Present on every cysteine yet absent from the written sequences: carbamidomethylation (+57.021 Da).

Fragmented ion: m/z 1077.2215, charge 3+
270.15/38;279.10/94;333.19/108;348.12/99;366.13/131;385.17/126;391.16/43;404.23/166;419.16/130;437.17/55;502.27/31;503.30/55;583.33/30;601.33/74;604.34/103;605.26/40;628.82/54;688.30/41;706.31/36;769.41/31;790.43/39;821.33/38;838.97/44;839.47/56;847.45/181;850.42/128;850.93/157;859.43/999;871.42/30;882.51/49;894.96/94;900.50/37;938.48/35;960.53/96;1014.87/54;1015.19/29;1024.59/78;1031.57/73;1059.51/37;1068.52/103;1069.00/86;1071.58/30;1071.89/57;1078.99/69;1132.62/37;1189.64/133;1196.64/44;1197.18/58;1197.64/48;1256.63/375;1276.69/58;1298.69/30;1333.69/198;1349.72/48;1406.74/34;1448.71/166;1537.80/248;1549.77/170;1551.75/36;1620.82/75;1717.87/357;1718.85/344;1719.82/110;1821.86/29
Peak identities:
- y16++, 790.43
- y17++, 838.97
- y21++, 1024.59
- y24++, 1196.64
- y26++, 1298.69
- y28++, 1406.74
- b8-NH3, 821.33
- y17++ isotope, 839.47
Top hit: TSTQDTGFCALGSVKPNIGHLDAASGIASLIK [about even, 60%]
Precursor neutral mass: 3228.643 Da
Probably co-isolated: YDSAPATDGSGTALGWTVAWK, 2+, precursor 1077.51. Ions: b2 279.10, y2 333.19, b3 366.13, y3 404.23, b4 437.17, y4 503.30, y5 604.34, b6 605.26, b7 706.31, y7 847.45, y8 960.53, y10 1132.62, y11 1189.64, y13 1333.69, y14 1448.71, y15 1549.77

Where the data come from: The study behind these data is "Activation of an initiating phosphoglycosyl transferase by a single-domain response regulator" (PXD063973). The sample was taken from Myxococcus xanthus DK 1622. Recorded for this sample: strain: DK1622 background; material: cells. The enzyme used for digestion was trypsin. These are HCD spectra acquired on Orbitrap Exploris 480.